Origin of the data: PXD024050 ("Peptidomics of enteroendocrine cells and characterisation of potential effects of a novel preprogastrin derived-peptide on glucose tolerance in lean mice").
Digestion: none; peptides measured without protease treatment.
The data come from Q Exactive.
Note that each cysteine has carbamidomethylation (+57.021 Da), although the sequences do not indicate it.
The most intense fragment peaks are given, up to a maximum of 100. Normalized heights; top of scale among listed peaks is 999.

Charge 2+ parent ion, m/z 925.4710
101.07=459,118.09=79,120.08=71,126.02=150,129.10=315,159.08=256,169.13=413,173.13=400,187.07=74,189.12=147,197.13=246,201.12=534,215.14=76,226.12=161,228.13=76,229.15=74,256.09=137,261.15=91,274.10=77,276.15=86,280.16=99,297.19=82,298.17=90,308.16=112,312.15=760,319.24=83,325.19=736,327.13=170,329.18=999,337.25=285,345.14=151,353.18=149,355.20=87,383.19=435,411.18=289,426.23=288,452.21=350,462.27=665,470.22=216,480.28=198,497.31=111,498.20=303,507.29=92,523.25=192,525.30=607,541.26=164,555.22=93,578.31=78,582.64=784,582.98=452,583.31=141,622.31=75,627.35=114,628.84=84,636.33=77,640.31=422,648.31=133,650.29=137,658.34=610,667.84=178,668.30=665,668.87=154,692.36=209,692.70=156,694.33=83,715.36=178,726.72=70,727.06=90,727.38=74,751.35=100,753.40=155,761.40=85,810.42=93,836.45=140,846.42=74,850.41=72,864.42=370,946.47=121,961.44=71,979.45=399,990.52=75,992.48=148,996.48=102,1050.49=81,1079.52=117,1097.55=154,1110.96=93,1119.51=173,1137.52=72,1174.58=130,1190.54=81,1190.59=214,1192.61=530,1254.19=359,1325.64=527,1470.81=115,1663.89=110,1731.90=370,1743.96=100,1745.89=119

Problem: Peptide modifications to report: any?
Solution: Modifications to report: none.

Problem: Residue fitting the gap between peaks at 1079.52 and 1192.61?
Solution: The gap amounts to 113.09; the matching residue is leucine or isoleucine (L/I) at residue mass 113.08.

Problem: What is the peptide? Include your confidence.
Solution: TVQPVPMGPDGLPVDASAV
ID confidence: 99%
Close rivals: none in contention

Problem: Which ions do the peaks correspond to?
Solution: y1 = 118.09; a2 = 173.13; y2 = 189.12; b2 = 201.12; internal DAS-H2O = 256.09; internal DAS = 274.10; y3 = 276.15; b3-NH3 = 312.15; internal VQP = 325.19; internal GPDG = 327.13; b3 = 329.18; internal DASA = 345.14; internal PDGL = 383.19; b4 = 426.23; internal PVDAS = 470.22; a5 = 497.31; internal PMGPD = 498.20; b5-H2O = 507.29; b5 = 525.30; internal PVDASA = 541.26; internal PMGPDG = 555.22; y7 = 658.34; b7 = 753.40; b8 = 810.42; b11 = 1079.52; y12 = 1097.55; b12-H2O = 1174.58; b12 = 1192.61; y14 = 1325.64

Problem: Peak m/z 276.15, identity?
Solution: The ion at m/z 276.15 is y3, corresponding to the last 3 residues (SAV), charge 1+.

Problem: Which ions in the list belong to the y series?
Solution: y1, y2, y3, y7, y12 and y14.